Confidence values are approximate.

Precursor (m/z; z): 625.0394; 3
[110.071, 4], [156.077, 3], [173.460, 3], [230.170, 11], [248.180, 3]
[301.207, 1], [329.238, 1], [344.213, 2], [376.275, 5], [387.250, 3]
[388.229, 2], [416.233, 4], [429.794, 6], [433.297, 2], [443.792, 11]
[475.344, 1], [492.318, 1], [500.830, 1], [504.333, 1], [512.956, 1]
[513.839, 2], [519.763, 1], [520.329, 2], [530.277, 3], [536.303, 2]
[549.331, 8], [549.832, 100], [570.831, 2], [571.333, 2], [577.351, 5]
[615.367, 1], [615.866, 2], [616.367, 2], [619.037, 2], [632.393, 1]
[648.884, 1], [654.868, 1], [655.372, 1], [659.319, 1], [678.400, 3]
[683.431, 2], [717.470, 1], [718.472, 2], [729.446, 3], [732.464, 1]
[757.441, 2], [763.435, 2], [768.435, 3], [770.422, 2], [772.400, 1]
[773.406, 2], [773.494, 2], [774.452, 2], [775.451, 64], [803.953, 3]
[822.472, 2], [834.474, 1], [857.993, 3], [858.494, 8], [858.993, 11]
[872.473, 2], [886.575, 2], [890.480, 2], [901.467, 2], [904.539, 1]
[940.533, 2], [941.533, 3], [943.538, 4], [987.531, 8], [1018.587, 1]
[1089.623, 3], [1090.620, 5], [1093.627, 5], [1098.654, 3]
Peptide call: [TMT6plex]-ADK[TMT6plex]IPDPTGSGK[TMT6plex] (0.99)
Modified residues: a TMT 6/10/11-plex tag on the N-terminus, a TMT 6/10/11-plex tag on K3 and a TMT 6/10/11-plex tag on K12 | Molecular formula: C74[13C]12H144N17[15N]3O25 | Precursor error: +2.1 ppm | Cleavages seen: 11 of 11 | Taxon: Homo sapiens | Precursor neutral mass: 1872.096 Da | Residues the ladder does not order: none
Assignments: 230.170 is intact tag, 301.207 is b1, 376.275 is y1, 387.250 is b3++, 388.229 is y6++, 416.233 is b2, 433.297 is y2, 443.792 is b4++, 492.318 is b5++, 520.329 is y3, 549.832 is b6++, 577.351 is y4, 619.037 is p-H2O+++, 648.884 is b8++, 678.400 is y5, 683.431 is int(DK[TMT6plex]IP), 729.446 is y10++, 757.441 is y6-H2O, 773.494 is b3, 775.451 is y6, 872.473 is y7-H2O, 886.575 is b4, 890.480 is y7, 987.531 is y8, 1098.654 is b6
Apparently also in the isolation window: [TMT6plex]-VPENTMHAMQQK[TMT6plex] [z=3] - 504.333 is y2, 632.393 is y3, 763.435 is y4, 770.422 is b5, 834.474 is y5, 901.467 is b6

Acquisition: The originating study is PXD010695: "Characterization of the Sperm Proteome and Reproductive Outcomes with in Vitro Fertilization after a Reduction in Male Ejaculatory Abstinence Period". This sample is of Homo sapiens origin. The sample: material: sperm from semen; clinical group: normal. Digestion was done with trypsin. Spectra were recorded on Orbitrap Fusion using HCD fragmentation.